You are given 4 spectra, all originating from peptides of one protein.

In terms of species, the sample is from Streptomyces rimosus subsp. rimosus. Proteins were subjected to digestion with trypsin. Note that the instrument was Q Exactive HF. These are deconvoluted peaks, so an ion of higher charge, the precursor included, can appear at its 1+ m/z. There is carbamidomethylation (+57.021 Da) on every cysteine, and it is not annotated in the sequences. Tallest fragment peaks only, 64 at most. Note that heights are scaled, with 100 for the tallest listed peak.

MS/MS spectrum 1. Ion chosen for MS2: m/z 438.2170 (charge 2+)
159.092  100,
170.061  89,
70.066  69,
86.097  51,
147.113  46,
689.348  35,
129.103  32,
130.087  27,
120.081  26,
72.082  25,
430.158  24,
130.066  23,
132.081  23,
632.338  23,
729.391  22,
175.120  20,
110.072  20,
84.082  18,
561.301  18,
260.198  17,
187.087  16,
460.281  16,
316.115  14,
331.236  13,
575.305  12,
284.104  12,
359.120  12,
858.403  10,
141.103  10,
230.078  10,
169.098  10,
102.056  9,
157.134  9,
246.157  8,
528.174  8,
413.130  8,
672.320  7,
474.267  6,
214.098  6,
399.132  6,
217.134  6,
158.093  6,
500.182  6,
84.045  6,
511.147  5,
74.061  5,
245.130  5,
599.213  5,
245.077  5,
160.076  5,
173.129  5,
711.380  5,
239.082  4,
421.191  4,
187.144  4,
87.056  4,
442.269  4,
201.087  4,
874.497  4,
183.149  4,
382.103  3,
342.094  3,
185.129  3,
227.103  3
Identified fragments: immonium E-H2O at 84.045, immonium K-NH3 at 84.082, immonium L/I at 86.097, immonium N at 87.056, immonium E at 102.056, y1-H2O at 129.103, y1-NH3 at 130.087, y1 at 147.113, immonium W at 159.092, y2 at 260.198, b2-NH3 at 284.104, internal DEA at 316.115, y3 at 331.236, internal NDE at 359.120, b3-NH3 at 399.132, internal NDEA at 430.158, y4-H2O at 442.269, y4 at 460.281, b4-NH3 at 528.174, y5 at 575.305, b5-NH3 at 599.213, y6-NH3 at 672.320, y6 at 689.348
Peptide: WNDEAIK
Chance of being right: 99%

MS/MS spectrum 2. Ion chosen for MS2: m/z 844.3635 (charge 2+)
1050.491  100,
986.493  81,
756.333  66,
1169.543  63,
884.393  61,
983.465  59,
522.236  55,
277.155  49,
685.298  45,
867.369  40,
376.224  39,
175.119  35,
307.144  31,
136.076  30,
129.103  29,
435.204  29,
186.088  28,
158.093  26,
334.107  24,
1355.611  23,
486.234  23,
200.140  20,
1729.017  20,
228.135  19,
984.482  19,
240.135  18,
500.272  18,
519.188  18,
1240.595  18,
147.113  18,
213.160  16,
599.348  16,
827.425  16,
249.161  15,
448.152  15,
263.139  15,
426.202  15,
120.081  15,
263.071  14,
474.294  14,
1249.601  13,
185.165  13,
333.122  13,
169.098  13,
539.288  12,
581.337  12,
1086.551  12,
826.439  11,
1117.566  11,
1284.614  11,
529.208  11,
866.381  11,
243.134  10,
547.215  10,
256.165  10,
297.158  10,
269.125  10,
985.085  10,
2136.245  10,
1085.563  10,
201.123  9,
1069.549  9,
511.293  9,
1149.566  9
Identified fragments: y1-H2O at 129.103, immonium Y at 136.076, y1 at 147.113, a2 at 158.093, b2 at 186.088, internal VQ-CO at 200.140, internal VQ at 228.135, internal M[+15.9949]D at 263.071, b3-CH4SO at 269.125, y2 at 307.144, b3 at 333.122, internal AM[+15.9949]D at 334.107, y4 at 435.204, b4 at 448.152, b5 at 519.188, y5 at 522.236, y6 at 685.298, y7 at 756.333, y8-H2O at 866.381, y8-NH3 at 867.369, y8 at 884.393, y9 at 983.465, y10 at 1169.543, y11 at 1240.595, y12 at 1355.611
Peptide: NAM[+15.9949]DAWVQAYSGACK
Chance of being right: 99%

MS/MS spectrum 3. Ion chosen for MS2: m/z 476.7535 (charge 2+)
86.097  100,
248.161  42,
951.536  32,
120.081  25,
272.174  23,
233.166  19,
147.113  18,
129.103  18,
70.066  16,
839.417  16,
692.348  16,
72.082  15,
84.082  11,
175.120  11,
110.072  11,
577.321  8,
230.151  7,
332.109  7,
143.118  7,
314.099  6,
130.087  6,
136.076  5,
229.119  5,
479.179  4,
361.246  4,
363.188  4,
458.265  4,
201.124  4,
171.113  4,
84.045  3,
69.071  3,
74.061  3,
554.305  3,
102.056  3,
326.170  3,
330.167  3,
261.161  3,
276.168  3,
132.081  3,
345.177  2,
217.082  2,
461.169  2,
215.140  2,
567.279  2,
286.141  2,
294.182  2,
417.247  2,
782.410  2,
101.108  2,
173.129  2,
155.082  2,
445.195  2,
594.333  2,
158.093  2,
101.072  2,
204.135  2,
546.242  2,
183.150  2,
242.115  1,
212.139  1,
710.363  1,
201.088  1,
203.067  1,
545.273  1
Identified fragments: immonium T at 74.061, immonium E-H2O at 84.045, immonium K-NH3 at 84.082, immonium L/I at 86.097, immonium K at 101.108, immonium E at 102.056, immonium F at 120.081, y1-H2O at 129.103, y1-NH3 at 130.087, y1 at 147.113, internal DS at 203.067, internal IT at 215.140, internal SE at 217.082, y2-H2O at 230.151, a2 at 233.166, y2 at 248.161, b2 at 261.161, internal DSE-H2O at 314.099, internal SEI at 330.167, internal DSE at 332.109, y3 at 361.246, internal DSEI at 445.195, internal FDSE at 479.179, y5 at 577.321, y6 at 692.348, y7 at 839.417
Peptide: IFDSEITK
Chance of being right: 99%

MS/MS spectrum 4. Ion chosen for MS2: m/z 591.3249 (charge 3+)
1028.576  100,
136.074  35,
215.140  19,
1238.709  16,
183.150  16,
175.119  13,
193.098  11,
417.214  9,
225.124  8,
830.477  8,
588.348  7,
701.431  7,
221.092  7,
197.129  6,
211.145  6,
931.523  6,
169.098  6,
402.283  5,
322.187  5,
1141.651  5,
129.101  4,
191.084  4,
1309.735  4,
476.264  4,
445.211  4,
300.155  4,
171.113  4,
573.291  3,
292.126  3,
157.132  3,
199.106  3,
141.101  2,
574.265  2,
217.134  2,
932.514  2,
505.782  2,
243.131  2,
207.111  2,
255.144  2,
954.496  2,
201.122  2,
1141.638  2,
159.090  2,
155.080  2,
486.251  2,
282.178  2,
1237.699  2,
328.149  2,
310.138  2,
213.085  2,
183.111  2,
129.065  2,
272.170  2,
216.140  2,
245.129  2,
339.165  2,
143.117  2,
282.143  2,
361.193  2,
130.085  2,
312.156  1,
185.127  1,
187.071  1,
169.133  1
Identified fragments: immonium Y at 136.074, internal AP-CO at 141.101, internal LG-CO at 143.117, internal AP at 169.098, internal LG at 171.113, y1 at 175.119, internal PL-CO at 183.150, internal IA at 185.127, internal AD at 187.071, internal GY-CO at 193.098, internal PL at 211.145, a2 at 215.140, a2+i at 216.140, internal GY at 221.092, b2-H2O at 225.124, b2 at 243.131, b3-H2O at 282.143, b3 at 300.155, internal PTE-H2O at 310.138, internal PTE at 328.149, y3 at 402.283, b4-H2O at 445.211, y9-H2O²⁺ at 505.782, y5 at 588.348, y6 at 701.431, y7 at 830.477, y8 at 931.523, y9 at 1028.576, y10 at 1141.651, y11 at 1238.709, y12 at 1309.735
Peptide: ELGYAPLPTEIADKVR
Chance of being right: 99%

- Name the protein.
  Phosphate-binding protein (pstS1, A0ABY3Z5U7).

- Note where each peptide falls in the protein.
  NAMDAWVQAYSGACK (67-81), IFDSEITK (162-169), WNDEAIK (170-176), ELGYAPLPTEIADKVR (353-368).

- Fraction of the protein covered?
  Sequence coverage: 46/375 residues, 12%.